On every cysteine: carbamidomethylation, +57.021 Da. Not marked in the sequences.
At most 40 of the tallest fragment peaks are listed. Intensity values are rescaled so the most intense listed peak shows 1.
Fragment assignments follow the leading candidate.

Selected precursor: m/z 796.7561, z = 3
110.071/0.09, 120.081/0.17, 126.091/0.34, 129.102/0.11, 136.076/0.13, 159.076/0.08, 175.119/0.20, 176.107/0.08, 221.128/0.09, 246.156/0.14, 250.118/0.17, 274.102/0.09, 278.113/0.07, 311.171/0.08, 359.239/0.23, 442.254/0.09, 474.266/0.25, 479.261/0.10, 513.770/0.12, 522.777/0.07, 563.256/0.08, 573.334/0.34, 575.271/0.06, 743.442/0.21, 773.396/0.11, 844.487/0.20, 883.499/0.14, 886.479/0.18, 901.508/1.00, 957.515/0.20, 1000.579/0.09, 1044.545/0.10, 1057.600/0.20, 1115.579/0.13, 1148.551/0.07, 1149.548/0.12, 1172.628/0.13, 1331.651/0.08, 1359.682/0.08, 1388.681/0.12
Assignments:
- 126.091: imm. K(ac)-NH3
- 136.076: imm. Y
- 159.076: internal AS
- 175.119: y1
- 246.156: y2
- 250.118: a2
- 274.102: internal TDG
- 278.113: b2
- 359.239: y3
- 442.254: y8-H2O^2+
- 474.266: y4
- 479.261: b8^2+
- 513.770: b9-H2O^2+
- 522.777: b9^2+
- 563.256: b4
- 573.334: y5
- 743.442: y6
- 773.396: b6
- 844.487: y7
- 883.499: y8-H2O
- 886.479: b7
- 901.508: y8
- 957.515: b8
- 1000.579: y9
- 1044.545: b9
- 1057.600: y10
- 1115.579: b10
- 1172.628: y11
- 1331.651: b12
- 1388.681: b13
Best match: NYERPLLASATDGVGTK(+42.01)VDIAR 99%
Modifications: acetylation on K17
Matched intensity: 85%
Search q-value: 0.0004
Stretches of unproven order: N1-Y2, E3-R4, P5-L6

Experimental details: Biological source: Streptomyces coelicolor. The study maps lysine acetylation and succinylation in Streptomyces coelicolor and tests how deleting the sirtuin-type deacylases CobB1 and CobB2 changes them. Wild type was profiled for the acetylome, and wild type, ∆SccobB1 and ∆SccobB2 were quantified in three biological replicates after antibody enrichment of acetylated or succinylated peptides. The sample: strain: M145; material: mycelium cells; medium: TSB with 50 mM glucose; time: log phase, 2 days. enzyme=trypsin. MS2 spectra: HCD, acquired on Q Exactive HF-X.